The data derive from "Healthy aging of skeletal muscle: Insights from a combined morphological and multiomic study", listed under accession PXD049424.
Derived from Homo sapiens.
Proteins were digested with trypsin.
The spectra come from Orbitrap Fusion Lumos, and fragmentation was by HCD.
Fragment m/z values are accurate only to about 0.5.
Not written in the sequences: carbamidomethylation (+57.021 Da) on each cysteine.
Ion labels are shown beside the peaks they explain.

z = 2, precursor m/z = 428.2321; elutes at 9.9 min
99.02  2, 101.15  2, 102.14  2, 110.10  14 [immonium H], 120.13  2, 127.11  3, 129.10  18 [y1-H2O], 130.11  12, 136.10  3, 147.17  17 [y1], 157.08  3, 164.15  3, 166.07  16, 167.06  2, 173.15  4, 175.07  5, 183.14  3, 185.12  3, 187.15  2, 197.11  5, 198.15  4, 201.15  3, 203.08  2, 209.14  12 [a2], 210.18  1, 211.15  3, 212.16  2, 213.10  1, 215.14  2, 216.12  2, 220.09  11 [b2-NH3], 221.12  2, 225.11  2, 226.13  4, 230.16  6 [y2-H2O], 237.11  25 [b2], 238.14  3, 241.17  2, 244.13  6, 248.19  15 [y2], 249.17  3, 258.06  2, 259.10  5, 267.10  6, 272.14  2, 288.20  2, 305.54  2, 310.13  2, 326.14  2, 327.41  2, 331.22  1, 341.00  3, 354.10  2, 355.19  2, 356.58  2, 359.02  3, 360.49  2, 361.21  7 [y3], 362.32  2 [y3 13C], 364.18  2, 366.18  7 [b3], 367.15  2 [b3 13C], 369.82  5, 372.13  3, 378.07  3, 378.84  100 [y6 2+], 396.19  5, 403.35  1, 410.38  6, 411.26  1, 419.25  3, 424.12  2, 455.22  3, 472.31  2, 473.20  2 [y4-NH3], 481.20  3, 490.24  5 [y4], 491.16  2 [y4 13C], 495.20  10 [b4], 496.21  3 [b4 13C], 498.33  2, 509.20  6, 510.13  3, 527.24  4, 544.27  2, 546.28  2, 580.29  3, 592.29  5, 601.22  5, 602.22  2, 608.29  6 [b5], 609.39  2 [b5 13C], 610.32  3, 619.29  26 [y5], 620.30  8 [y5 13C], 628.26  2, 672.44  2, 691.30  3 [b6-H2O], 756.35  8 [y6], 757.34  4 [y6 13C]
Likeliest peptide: VHEEITK (confidence 0.99)
Precursor mass error: -0.2 ppm
Intensity explained: 58%
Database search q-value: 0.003
Neutral mass: 854.450 Da